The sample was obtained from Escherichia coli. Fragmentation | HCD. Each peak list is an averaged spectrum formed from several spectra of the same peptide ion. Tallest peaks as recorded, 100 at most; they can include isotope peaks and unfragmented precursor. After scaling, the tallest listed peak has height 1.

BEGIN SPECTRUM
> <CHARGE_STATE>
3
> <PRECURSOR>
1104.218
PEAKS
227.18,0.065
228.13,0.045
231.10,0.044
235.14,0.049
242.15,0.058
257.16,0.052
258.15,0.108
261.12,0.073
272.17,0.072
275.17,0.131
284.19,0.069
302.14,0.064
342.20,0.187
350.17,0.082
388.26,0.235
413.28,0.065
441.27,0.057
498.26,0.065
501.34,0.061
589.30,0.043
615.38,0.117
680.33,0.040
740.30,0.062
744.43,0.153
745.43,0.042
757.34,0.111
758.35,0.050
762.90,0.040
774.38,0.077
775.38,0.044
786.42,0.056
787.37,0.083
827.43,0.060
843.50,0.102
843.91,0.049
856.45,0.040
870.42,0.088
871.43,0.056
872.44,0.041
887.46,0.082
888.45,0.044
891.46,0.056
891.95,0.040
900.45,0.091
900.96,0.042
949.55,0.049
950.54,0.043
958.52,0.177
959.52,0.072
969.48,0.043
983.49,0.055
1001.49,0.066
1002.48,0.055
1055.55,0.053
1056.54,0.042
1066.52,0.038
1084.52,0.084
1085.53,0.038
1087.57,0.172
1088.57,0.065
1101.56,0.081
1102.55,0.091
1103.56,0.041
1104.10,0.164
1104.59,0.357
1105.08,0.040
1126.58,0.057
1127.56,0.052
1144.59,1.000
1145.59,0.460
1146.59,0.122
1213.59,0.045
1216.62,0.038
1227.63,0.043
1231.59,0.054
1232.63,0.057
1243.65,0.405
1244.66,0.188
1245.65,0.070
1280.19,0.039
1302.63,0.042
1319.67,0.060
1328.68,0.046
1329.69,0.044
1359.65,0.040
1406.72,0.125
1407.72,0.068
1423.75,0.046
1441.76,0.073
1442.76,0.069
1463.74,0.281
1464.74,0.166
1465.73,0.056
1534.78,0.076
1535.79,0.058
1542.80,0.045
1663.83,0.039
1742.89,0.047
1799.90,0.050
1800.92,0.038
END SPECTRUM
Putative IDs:
- LLDVPFTM[Carbamidomethyl]ADATTLTEAGYVGEDVENIIQK - 75%
- LLDVPFTMAD[Carbamidomethyl]ATTLTEAGYVGEDVENIIQK - 20%
Peak labels (first sequence): 227.18 -> b2 | 228.13 -> int(NI) | 231.10 -> int(TE) | 242.15 -> int(IQ) | 257.16 -> y2-H2O | 258.15 -> y2-NH3 | 275.17 -> y2 | 302.14 -> int(TEA) | 342.20 -> b3 | 388.26 -> y3 | 413.28 -> a4 | 441.27 -> b4 | 501.34 -> y4 | 615.38 -> y5 | 744.43 -> y6 | 745.43 -> y6 M+1 | 843.50 -> y7 | 958.52 -> y8 | 959.52 -> y8 M+1 | 1066.52 -> y29^3 | 1087.57 -> y9 | 1088.57 -> y9 M+1 | 1126.58 -> y10-H2O | 1127.56 -> y10-NH3 | 1144.59 -> y10 | 1145.59 -> y10 M+1 | 1146.59 -> y10 M+2 | 1213.59 -> b11-H2O | 1243.65 -> y11 | 1244.66 -> y11 M+1 | 1245.65 -> y11 M+2 | 1406.72 -> y12 | 1407.72 -> y12 M+1 | 1463.74 -> y13 | 1464.74 -> y13 M+1 | 1465.73 -> y13 M+2 | 1534.78 -> y14 | 1535.79 -> y14 M+1 | 1663.83 -> y15